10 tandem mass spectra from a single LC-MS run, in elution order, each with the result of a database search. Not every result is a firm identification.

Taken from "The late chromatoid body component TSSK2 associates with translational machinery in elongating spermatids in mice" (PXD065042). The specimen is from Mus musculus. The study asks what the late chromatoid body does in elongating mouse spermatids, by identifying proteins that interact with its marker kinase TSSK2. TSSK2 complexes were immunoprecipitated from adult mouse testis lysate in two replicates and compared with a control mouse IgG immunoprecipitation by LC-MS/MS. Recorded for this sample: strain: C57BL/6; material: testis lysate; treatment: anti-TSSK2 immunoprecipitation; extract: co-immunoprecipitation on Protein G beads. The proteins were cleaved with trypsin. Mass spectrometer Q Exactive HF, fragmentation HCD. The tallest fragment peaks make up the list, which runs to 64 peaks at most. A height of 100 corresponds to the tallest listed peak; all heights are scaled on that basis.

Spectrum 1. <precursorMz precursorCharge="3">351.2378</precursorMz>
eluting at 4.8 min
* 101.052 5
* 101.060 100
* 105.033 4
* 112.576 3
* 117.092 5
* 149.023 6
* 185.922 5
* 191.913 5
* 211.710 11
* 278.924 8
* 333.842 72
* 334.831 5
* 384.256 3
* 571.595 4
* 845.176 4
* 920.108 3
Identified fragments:
384.256 → y7^2+
Proposed peptide: RKIIPSPLK
Assignment confidence: very weak, 30%
Could also be: anything else [moderate, 70%]

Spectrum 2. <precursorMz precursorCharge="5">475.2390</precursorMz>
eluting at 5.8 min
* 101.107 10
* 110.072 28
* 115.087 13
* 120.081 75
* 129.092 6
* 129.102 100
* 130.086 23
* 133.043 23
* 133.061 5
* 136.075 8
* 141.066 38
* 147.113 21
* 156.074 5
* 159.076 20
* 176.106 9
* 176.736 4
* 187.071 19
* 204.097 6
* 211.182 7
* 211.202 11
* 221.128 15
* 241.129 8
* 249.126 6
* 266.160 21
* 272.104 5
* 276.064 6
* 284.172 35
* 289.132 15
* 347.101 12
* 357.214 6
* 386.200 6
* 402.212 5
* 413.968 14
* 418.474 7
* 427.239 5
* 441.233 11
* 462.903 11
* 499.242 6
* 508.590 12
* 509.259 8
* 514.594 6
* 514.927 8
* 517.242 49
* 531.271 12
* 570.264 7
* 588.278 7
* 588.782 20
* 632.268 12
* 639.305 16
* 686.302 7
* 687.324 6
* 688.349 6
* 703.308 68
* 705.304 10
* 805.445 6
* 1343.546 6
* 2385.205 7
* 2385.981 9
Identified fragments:
147.113 → y1 +K
284.172 → y2 +H
187.071 → b2 +AD
347.101 → b3 +C(cam)
588.278 → b5 +KL
703.308 → b6 +D
129.102 → y1-H2O
130.086 → y1-NH3
266.160 → y2-H2O
386.200 → y6-H2O^2+
570.264 → b5-H2O
159.076 → a2
357.214 → internal-KLD
517.242 → internal-DC(cam)KL
101.107 → immonium K
110.072 → immonium H
133.043 → immonium C(cam)
Proposed peptide: ADC(cam)KLDTRPGSRPEHRPDHK
Assignment confidence: strong, 90%
Chemical formula: C97H158N36O32S; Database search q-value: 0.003

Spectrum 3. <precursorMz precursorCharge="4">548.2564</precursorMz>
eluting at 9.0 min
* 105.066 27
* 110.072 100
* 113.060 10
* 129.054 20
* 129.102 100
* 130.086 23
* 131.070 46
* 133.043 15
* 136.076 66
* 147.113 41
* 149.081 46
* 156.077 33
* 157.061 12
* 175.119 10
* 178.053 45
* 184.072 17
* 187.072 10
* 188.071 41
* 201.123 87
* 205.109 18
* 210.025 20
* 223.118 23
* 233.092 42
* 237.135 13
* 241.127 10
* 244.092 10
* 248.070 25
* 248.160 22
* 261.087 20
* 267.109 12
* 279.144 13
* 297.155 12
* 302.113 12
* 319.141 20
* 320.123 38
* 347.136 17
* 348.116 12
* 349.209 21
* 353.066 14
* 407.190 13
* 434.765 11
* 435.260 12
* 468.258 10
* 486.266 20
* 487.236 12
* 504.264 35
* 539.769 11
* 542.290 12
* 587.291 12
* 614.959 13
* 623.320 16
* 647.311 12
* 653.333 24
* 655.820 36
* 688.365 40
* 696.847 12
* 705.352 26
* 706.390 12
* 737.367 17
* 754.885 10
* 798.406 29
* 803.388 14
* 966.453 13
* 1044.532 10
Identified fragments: nothing assigned
Proposed peptide: no peptide assigned

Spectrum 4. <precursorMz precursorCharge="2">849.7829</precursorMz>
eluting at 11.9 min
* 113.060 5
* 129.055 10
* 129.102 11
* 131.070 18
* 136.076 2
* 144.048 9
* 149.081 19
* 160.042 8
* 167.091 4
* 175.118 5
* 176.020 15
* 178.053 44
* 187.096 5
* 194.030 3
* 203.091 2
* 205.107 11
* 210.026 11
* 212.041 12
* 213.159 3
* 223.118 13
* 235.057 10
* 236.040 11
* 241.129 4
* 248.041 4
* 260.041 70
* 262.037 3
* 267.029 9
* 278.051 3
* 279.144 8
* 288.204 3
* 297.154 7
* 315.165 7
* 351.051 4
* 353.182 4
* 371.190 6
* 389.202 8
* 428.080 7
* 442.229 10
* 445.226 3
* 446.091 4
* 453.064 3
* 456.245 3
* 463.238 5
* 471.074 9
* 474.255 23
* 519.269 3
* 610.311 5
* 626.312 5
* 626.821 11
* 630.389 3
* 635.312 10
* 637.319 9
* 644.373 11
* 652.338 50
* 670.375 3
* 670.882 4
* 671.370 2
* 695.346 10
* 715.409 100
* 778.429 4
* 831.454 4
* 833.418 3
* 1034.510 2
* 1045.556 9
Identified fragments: nothing assigned
Proposed peptide: unknown

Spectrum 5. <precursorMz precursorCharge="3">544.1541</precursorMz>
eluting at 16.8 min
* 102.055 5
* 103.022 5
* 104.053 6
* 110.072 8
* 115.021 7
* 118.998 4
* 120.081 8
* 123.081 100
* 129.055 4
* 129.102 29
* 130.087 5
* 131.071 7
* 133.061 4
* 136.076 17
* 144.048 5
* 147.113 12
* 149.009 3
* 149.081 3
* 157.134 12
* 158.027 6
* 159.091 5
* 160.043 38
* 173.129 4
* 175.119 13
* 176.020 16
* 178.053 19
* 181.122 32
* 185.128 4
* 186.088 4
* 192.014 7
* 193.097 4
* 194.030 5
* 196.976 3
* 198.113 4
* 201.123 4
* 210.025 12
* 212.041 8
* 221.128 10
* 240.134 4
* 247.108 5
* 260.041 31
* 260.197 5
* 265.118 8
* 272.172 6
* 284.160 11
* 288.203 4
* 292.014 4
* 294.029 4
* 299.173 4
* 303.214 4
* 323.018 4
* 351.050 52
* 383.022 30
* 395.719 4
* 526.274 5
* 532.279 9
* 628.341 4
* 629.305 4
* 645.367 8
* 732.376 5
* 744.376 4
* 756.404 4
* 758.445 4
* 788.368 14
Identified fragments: nothing assigned
Proposed peptide: no confident match

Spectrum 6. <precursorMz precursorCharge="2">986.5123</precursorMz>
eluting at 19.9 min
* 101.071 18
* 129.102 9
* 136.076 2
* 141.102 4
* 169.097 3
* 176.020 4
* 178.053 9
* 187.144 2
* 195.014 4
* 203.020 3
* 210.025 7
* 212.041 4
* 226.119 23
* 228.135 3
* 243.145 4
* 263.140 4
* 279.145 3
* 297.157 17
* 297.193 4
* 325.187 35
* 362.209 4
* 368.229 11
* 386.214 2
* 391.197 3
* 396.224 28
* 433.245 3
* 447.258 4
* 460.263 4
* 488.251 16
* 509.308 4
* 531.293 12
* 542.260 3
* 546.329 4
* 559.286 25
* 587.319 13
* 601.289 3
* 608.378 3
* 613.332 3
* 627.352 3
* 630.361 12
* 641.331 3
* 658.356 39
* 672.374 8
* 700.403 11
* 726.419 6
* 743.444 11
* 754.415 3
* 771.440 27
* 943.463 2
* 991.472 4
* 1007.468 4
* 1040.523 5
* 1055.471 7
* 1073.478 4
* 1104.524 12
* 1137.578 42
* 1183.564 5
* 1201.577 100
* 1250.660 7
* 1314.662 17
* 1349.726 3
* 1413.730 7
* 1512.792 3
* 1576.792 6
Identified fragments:
1007.468 → y8
1104.524 → y9 +P
1201.577 → y10 +P
601.289 → y10^2+
1314.662 → y11 +L
1413.730 → y12 +V
1576.792 → y13 +Y
169.097 → b2 +AP
297.157 → b3 +Q
396.224 → b4 +V
559.286 → b5 +Y
658.356 → b6 +V
771.440 → b7 +L
129.102 → y1-H2O
1040.523 → y9-CH4SO
1137.578 → y10-CH4SO
1183.564 → y10-H2O
1250.660 → y11-CH4SO
1349.726 → y12-CH4SO
1512.792 → y13-CH4SO
279.145 → b3-H2O
542.260 → b5-NH3
641.331 → b6-NH3
754.415 → b7-NH3
141.102 → a2
368.229 → a4
531.293 → a5
630.361 → a6
743.444 → a7
226.119 → internal-PQ
228.135 → internal-QV
263.140 → internal-VY
325.187 → internal-PQV
362.209 → internal-VYV
391.197 → internal-QVY
488.251 → internal-PQVY
587.319 → internal-PQVYV
700.403 → internal-PQVYVL
101.071 → immonium Q
136.076 → immonium Y
Proposed peptide: APQVYVLPPPEEEM(ox)TKK
Assignment confidence: very strong, 99%
Chemical formula: C89H142N20O28S; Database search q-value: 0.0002

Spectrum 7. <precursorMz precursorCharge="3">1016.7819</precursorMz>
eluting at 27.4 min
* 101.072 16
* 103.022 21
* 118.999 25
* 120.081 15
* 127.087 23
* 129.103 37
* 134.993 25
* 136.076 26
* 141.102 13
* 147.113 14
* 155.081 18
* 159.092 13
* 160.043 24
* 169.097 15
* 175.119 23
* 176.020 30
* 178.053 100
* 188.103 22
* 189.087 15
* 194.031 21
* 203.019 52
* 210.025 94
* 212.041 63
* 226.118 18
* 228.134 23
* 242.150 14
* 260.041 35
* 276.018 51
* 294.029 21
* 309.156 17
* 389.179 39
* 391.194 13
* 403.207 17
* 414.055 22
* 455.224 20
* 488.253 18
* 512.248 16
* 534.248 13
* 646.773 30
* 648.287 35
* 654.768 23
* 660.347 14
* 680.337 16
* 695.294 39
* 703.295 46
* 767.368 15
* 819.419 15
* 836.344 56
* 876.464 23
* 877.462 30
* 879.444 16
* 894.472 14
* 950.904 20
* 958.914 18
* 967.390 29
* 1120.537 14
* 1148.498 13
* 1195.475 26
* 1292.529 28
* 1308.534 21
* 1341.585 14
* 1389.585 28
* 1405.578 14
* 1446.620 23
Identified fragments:
175.119 → y1 +R
403.207 → y3 +NN
534.248 → y4 +M
648.287 → y5 +N
836.344 → y7 +GM
967.390 → y8 +M
1195.475 → y10 +PM
1292.529 → y11 +P
646.773 → y11^2+
1389.585 → y12 +P
695.294 → y12^2+
1446.620 → y13 +G
950.904 → y18^2+
242.150 → b3 +GAI
1148.498 → b12
101.072 → a2
226.118 → internal-PAG
455.224 → internal-PAGTQ
512.248 → internal-PAGTQG
120.081 → immonium F
Proposed peptide: GAINM(ox)GDAFSPAPAGTQGPPPMMGMNMNNR
Assignment confidence: strong, 85%
Could also be: anything else [very weak, 15%]
Chemical formula: C125H198N38O41S5

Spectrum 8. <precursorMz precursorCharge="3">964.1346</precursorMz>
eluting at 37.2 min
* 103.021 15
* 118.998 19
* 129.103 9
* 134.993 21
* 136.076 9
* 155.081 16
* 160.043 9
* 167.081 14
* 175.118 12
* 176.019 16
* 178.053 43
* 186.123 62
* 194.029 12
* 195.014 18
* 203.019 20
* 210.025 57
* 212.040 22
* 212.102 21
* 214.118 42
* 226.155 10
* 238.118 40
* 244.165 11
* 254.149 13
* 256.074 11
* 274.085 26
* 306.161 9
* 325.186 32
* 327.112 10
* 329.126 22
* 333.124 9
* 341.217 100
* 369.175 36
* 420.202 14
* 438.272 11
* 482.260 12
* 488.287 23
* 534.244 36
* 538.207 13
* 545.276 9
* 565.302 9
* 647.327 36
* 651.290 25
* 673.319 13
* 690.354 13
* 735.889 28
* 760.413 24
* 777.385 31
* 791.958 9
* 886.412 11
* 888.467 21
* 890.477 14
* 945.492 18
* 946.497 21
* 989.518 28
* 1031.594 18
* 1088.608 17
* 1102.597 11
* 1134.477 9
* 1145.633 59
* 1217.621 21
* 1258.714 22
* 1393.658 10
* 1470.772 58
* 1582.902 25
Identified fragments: nothing assigned
Proposed peptide: no confident match

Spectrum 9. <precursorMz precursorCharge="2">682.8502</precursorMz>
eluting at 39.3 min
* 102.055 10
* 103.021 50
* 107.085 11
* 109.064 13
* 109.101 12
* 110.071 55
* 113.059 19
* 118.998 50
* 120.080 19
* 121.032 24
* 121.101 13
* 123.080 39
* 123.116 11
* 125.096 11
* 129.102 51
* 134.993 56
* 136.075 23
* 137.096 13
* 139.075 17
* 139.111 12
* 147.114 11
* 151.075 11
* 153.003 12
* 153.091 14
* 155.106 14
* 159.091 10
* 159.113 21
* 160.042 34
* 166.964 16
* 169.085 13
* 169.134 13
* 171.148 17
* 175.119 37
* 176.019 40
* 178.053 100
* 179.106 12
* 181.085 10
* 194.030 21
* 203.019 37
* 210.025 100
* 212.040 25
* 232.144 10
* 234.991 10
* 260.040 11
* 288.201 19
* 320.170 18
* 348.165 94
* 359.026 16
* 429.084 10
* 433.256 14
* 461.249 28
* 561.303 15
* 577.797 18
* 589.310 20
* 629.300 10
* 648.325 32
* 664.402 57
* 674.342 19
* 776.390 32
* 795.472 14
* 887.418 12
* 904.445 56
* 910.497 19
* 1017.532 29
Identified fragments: nothing assigned
Proposed peptide: no peptide assigned

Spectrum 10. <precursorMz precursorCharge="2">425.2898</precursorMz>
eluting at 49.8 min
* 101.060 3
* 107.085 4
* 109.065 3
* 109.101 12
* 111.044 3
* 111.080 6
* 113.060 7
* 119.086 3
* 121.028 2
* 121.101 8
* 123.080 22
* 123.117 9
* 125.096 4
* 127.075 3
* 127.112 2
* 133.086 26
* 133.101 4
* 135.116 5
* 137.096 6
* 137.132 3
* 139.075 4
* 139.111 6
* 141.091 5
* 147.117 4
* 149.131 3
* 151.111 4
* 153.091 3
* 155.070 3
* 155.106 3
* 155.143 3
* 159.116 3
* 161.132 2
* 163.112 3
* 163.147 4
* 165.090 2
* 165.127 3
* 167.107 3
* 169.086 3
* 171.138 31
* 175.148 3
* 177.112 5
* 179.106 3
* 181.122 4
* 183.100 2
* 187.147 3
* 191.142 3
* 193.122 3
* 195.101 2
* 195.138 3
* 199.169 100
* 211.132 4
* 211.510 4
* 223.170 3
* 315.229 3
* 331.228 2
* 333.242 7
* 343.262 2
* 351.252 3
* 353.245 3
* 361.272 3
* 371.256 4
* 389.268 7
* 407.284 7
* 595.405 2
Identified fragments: nothing assigned
Proposed peptide: no confident match